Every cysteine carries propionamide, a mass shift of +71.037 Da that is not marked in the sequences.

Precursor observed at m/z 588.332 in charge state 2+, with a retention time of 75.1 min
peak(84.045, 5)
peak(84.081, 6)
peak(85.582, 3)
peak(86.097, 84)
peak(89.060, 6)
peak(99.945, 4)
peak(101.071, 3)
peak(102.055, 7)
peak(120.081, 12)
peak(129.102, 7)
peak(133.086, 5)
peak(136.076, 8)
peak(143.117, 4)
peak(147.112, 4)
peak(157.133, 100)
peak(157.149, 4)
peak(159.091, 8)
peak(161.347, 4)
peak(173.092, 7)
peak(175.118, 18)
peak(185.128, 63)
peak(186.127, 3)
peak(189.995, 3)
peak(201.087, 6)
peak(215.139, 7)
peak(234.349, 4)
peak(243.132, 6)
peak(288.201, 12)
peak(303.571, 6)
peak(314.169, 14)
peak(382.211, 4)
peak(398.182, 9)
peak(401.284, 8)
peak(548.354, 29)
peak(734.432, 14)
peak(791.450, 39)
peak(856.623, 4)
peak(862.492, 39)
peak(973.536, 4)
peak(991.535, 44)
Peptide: ALEAGWFLLR
Probability: 0.99
Also possible: none close
Modifications: none | Calculated monoisotopic mass: 1174.6499 Da | Intensity explained: 85% | Precursor neutral mass: 1174.649 Da | Residues the ladder does not order: A1-L2
Assignments: 157.133 a2 | 86.097 Imm-L/I | 185.128 b2 | 991.535 y8 | 791.450 y6 | 862.492 y7 | 548.354 y4 | 175.118 y1 | 314.169 b3 | 734.432 y5 | 288.201 y2 | 120.081 Imm-F | 401.284 y3 | 159.091 Imm-W | 102.055 Imm-E | 215.139 int LE-CO | 173.092 int EA-CO | 201.087 int EA | 243.132 int LE | 84.045 Imm-E-H2O

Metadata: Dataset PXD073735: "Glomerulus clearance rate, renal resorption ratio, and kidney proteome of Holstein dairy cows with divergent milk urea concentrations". organism=Bos taurus. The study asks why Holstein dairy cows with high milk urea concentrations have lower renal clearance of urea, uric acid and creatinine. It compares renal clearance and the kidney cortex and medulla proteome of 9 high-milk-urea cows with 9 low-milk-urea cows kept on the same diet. The sample: strain: German Holstein; material: kidney cortex and medulla; medium: total mixed ration, 15% crude protein. Digestion protease: trypsin. Mass spectrometer: Q Exactive HF.